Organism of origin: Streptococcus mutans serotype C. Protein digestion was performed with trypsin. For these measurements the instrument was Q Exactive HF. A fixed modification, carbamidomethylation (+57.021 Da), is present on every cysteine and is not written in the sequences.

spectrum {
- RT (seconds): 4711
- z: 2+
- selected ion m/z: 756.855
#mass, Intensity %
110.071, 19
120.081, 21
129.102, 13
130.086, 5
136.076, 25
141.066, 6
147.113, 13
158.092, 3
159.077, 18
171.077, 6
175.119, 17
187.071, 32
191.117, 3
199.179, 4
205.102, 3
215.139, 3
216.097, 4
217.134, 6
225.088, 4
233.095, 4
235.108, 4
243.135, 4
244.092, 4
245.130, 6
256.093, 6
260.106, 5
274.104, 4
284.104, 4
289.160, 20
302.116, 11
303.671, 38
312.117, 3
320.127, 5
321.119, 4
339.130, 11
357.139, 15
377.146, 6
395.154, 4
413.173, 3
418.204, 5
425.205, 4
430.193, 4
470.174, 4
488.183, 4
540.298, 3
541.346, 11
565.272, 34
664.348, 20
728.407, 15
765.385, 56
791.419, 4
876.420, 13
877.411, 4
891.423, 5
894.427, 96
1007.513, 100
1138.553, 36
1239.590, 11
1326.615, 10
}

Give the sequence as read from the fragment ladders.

Precursor m/z 756.855, charge 2+, neutral mass 1511.695 Da.

With water plus a proton (19.018) as the starting point, the y ladder from the C-terminus reads:
y1 175.119: +156.101 = R
y2 289.160: +114.041 = N
y3 418.204: +129.044 = E
y4 565.272: +147.068 = F
y5 664.348: +99.076 = V
y6 765.385: +101.037 = T
y7 894.427: +129.042 = E
y8 1007.513: +113.086 = L/I
y9 1138.553: +131.040 = M
y10 1239.590: +101.037 = T
y11 1326.615: +87.025 = S
MH+ exceeds the last y ion by 186.09, corresponding to possibly W, or S + V

b ions read from the N-terminal end; the starting point is a proton (1.007):
b? 187.071: +186.064 = possibly W, or A + D, or E + G
b? 274.104: +87.033 = S

The steps fix [gap 186.064]STMLETVFENR, where a mass stands for residues that they leave open. Read L as L or I.

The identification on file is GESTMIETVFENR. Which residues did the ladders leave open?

GE weighs 186.064, for the gap of 186.064.
Its calculated mass is 1511.693 Da, and the precursor gives 1511.695.

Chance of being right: 99%
What each peak is: 120.081 [imm(F)], 158.092 [y(1)-NH3], 159.077 [a(2)], 175.119 [y(1)], 187.071 [b(2)], 205.102 [int(TM-CO)], 215.139 [int(IE-CO)], 216.097 [int(EN-CO)], 217.134 [int(MI-CO)], 233.095 [int(TM)], 243.135 [int(IE)], 244.092 [int(EN)], 245.130 [int(MI)], 256.093 [b(3)-H2O], 274.104 [b(3)], 289.160 [y(2)], 302.116 [int(STM-H2O)], 320.127 [int(STM)], 357.139 [b(4)-H2O], 418.204 [y(3)], 488.183 [b(5)-H2O], 565.272 [y(4)], 664.348 [y(5)], 765.385 [y(6)], 876.420 [y(7)-H2O], 877.411 [y(7)-NH3], 894.427 [y(7)], 1007.513 [y(8)], 1138.553 [y(9)], 1239.590 [y(10)], 1326.615 [y(11)]